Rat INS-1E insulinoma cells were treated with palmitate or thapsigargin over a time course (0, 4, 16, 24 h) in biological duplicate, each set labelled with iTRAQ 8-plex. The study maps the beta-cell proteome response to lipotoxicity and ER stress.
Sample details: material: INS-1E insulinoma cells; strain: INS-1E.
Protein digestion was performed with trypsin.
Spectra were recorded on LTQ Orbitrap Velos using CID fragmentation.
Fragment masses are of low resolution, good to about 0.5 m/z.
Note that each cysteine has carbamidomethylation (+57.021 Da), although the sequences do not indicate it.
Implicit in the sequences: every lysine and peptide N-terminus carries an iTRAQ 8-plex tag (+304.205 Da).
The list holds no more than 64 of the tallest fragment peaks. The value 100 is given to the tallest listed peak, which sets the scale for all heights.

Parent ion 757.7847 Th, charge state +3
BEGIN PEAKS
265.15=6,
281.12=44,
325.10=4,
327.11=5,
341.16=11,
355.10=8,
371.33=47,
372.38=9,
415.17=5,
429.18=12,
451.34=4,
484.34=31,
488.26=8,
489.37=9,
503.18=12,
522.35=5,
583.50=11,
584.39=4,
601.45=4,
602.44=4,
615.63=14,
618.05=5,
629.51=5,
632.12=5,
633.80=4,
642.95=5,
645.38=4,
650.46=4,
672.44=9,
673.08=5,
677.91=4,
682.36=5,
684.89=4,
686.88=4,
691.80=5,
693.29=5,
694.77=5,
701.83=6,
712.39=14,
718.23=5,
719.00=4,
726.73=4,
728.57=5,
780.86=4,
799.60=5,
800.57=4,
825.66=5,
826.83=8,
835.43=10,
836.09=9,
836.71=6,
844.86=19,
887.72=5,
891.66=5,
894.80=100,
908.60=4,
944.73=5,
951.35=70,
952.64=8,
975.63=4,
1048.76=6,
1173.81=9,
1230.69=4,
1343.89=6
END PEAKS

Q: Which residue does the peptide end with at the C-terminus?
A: R = arginine.

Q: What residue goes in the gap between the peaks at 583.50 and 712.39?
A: That is a gap of 128.89, so it matches glutamate (E) (residue mass 129.04).

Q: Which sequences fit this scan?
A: TLLLVSELGLESEVLPVR (99%)

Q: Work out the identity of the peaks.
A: 371.33: y3, 484.34: y4, 583.50: y5, 712.39: y6, 799.60: y7, 1173.81: b8, 1230.69: b9, 1343.89: b10, 672.44: b10²⁺, 844.86: b13²⁺, 894.80: b14²⁺, 951.35: b15²⁺, 836.09: b13-H2O²⁺, 372.38: y3 13C, 584.39: y5 13C

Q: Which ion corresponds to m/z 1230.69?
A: The peak at m/z 1230.69 is b9: the first 9 residues (TLLLVSELG), charge 1+.

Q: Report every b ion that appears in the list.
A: b8, b9, b10, b13, b14 and b15.

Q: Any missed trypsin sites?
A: No, none.